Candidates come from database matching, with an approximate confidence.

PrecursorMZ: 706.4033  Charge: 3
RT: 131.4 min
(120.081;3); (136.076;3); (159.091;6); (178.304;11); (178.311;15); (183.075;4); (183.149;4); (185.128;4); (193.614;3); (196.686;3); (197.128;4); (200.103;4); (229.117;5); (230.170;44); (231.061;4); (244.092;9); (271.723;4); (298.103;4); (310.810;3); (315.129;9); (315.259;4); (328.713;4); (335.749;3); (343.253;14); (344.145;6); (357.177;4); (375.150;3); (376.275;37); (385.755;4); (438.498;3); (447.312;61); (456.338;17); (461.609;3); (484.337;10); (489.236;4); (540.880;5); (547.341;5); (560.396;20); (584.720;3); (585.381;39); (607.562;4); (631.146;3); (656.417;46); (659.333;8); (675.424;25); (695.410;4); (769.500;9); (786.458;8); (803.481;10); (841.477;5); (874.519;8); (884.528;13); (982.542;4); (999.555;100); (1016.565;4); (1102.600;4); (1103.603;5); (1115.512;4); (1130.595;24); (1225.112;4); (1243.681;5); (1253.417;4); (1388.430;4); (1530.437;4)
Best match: [+229.1629]-LLEALDDMLAQDIAK[+229.1629]
Confidence: secure, 99%
Mods: a TMT 6/10/11-plex tag on the N-terminus and a TMT 6/10/11-plex tag on K15; Calculated monoisotopic mass: 2116.1855 Da; Precursor mass error: +1.2 ppm; Bonds covered: 14 of 14; Organism: Mus musculus; Neutral mass: 2116.188 Da; Order not shown by the fragments: none
Marked peaks:
(120.081;3) = unknown; (136.076;3) = unknown; (159.091;6) = unknown; (178.304;11) = unknown; (178.311;15) = unknown; (183.075;4) = unknown; (183.149;4) = unknown; (185.128;4) = int AL; (193.614;3) = unknown; (196.686;3) = unknown; (197.128;4) = unknown; (200.103;4) = int AQ; (229.117;5) = int LD; (230.170;44) = tag ion; (231.061;4) = int DD; (244.092;9) = int QD; (271.723;4) = unknown; (298.103;4) = unknown; (310.810;3) = unknown; (315.129;9) = int AQD; (315.259;4) = a(1); (328.713;4) = unknown; (335.749;3) = unknown; (343.253;14) = b(1); (344.145;6) = int LDD; (357.177;4) = int QDI; (375.150;3) = unknown; (376.275;37) = y(1); (385.755;4) = unknown; (438.498;3) = unknown; (447.312;61) = y(2); (456.338;17) = b(2); (461.609;3) = unknown; (484.337;10) = unknown; (489.236;4) = unknown; (540.880;5) = unknown; (547.341;5) = unknown; (560.396;20) = y(3); (584.720;3) = unknown; (585.381;39) = b(3); (607.562;4) = unknown; (631.146;3) = unknown; (656.417;46) = b(4); (659.333;8) = unknown; (675.424;25) = y(4); (695.410;4) = unknown; (769.500;9) = b(5); (786.458;8) = y(5)-NH3; (803.481;10) = y(5); (841.477;5) = unknown; (874.519;8) = y(6); (884.528;13) = b(6); (982.542;4) = unknown; (999.555;100) = b(7); (1016.565;4) = unknown; (1102.600;4) = a(8); (1103.603;5) = a(8)+i; (1115.512;4) = unknown; (1130.595;24) = b(8); (1225.112;4) = unknown; (1243.681;5) = b(9); (1253.417;4) = unknown; (1388.430;4) = unknown; (1530.437;4) = unknown

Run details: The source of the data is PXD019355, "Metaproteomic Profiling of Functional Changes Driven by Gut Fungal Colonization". Sample from Mus musculus. Gnotobiotic mice were colonized with a bacterial consortium, a fungal consortium, both, or kept germ-free to study how gut fungi change the host proteome. Jejunal tissue was analysed with TMT 6-plex labelling, with several samples mixed in each run. Sample conditions: material: jejunal tissue. The enzyme used for digestion was trypsin. Instrument used: Orbitrap Fusion Lumos. Fragmentation used: HCD.